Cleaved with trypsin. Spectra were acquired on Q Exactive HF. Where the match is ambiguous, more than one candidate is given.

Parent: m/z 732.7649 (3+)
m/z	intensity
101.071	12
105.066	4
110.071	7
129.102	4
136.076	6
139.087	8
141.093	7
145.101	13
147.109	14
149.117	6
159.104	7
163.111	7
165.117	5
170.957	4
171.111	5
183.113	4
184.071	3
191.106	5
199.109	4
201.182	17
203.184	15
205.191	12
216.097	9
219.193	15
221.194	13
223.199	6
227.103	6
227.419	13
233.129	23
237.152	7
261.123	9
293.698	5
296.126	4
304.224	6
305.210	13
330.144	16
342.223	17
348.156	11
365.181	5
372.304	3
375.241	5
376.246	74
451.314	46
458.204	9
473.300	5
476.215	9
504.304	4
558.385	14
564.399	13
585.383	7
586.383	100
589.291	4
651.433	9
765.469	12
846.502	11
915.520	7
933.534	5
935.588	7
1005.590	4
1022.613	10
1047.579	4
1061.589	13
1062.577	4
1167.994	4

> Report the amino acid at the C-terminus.
It is lysine (K).

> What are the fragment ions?
imm Q	101.071
imm Y	136.076
int. GL	171.111
int. SQ	216.097
int. PY-CO	233.129
int. PY	261.123
tag ion	305.210
int. PYS-H2O	330.144
int. PYS	348.156
b1	376.246
y1	451.314
b2	473.300
int. PYSQ	476.215
a3	558.385
y2	564.399
b3	586.383
y3	651.433
y4	765.469
b5	846.502
b6-H2O	915.520
b6	933.534
y6	935.588
y7-NH3	1005.590
y7	1022.613
b7	1061.589

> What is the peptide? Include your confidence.
(+304.21)-APLPYSQISGLNSLK(+304.21) - 99%

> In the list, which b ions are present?
b1, b2, b3, b5, b6 and b7.

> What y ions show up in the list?
y1, y2, y3, y4, y6 and y7.

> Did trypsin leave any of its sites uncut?
The peptide contains none.

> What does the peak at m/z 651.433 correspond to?
The identity of the m/z 651.433 peak is y3: the last 3 residues (SLK), charge 1+.